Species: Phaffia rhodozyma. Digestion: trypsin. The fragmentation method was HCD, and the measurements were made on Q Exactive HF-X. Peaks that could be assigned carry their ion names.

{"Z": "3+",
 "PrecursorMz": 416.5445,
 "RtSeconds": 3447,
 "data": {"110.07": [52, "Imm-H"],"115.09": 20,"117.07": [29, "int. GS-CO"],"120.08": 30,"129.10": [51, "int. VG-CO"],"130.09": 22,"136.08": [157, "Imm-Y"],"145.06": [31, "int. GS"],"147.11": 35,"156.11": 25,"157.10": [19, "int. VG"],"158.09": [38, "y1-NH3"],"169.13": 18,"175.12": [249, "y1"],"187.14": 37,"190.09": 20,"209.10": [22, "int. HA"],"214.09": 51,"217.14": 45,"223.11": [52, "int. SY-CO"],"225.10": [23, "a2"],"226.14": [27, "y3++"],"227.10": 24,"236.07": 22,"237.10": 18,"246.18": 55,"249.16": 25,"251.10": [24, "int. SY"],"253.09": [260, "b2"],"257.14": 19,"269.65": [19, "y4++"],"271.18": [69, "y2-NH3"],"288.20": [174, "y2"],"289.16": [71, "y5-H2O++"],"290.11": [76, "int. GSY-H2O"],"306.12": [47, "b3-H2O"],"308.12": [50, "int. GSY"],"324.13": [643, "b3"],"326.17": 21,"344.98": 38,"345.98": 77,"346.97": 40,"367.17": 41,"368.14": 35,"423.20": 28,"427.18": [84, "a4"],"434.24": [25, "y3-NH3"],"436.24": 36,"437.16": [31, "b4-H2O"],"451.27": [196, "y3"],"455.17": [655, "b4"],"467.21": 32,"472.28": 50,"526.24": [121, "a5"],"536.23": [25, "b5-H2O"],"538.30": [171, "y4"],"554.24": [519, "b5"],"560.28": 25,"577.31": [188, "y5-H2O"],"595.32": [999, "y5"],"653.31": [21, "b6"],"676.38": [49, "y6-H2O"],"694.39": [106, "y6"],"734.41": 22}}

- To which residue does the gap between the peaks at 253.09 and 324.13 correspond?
  The separation is 71.04, consistent with alanine (A) at residue mass 71.04.

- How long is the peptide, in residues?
  The peptide has 11 residues.

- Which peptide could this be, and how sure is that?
  1) DHAMVVGSYLR | confident

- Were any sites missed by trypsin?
  Count: 0.

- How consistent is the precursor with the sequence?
  The theoretical value, m/z 416.5449, yields a relative error of -0.9 ppm.

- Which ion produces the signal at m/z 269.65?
  m/z 269.65: y4++, the last 4 residues (SYLR), charge 2+.